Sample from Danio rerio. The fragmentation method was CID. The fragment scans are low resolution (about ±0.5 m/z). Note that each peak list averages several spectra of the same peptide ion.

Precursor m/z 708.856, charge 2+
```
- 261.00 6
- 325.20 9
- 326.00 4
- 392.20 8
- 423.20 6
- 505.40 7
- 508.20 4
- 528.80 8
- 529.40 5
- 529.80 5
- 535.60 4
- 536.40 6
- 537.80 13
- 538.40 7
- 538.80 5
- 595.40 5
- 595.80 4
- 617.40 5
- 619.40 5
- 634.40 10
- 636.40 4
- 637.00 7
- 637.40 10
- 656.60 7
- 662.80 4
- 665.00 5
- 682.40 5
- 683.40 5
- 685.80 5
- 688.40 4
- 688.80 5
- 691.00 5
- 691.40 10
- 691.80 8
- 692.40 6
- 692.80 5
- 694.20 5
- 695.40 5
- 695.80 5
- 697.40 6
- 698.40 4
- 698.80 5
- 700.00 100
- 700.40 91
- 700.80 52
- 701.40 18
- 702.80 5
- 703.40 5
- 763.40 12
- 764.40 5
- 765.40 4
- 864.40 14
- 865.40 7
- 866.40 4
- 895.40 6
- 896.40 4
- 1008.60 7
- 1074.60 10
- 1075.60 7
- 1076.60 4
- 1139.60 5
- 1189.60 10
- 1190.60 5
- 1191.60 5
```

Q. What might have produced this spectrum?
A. QVDPLTEELMNK
Match confidence: very strong, 99%

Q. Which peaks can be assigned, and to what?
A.
  392.20 y3
  505.40 y4
  634.40 y5
  763.40 y6
  864.40 y7
  1074.60 y9
  537.80 y9++
  1189.60 y10
  595.40 y10++
  617.40 y5-NH3
  528.80 y9-H2O++
  325.20 b3-H2O
  423.20 b4-NH3
  536.40 b5-NH3
  636.40 b6-H2O
  637.40 b6-NH3
  895.40 b8-NH3
  1008.60 b9-NH3
  1139.60 b10-NH3
  700.00 parent-H2O++
  764.40 y6 iso1
  865.40 y7 iso1
  896.40 b8-NH3 iso1
  1075.60 y9 iso1
  1190.60 y10 iso1

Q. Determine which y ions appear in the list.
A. y3, y4, y5, y6, y7, y9 and y10.

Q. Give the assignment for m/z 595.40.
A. The peak at m/z 595.40 is y10++: the last 10 residues (DPLTEELMNK), charge 2+.